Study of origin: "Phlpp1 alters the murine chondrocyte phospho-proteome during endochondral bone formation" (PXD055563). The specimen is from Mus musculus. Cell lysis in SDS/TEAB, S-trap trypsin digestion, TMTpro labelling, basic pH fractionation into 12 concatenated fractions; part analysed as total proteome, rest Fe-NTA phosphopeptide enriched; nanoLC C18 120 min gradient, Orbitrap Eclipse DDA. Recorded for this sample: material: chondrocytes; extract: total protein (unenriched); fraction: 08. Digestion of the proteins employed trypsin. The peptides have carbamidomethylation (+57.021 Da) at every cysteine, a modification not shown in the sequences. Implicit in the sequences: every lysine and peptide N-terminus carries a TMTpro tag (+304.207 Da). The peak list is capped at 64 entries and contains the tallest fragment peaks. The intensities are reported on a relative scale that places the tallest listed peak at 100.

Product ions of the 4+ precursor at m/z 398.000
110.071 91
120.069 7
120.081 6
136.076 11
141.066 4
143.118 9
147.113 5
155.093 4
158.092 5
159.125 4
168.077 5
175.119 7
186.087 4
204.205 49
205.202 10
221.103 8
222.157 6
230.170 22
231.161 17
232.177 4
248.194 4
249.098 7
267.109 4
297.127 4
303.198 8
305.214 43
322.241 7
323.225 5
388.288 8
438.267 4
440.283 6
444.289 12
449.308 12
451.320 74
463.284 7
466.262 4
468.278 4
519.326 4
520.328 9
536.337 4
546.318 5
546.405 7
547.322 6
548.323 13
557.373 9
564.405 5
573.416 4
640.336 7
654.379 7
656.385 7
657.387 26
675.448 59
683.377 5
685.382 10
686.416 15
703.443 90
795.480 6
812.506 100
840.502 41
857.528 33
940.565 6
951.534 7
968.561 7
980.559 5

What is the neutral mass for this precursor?
The neutral mass is 1587.971 Da, from (m/z − 1.00728) × 4.

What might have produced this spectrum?
RLEHQGIK, 99%

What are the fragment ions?
110.071: immonium H; 158.092: int(QG-CO); 186.087: int(QG); 231.161: b_1++; 249.098: int(EH-H2O); 267.109: int(EH); 305.214: whole tag; 451.320: y_1; 546.405: a_2; 557.373: b_2-NH3; 564.405: y_2; 675.448: a_3; 686.416: b_3-NH3; 703.443: b_3; 812.506: a_4; 840.502: b_4; 940.565: a_5; 951.534: b_5-NH3; 968.561: b_5

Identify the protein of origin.
Vacuolar protein sorting-associated protein 26B (Vps26b, Q8C0E2), residues 60 to 67.

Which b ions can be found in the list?
b1, b3, b4 and b5.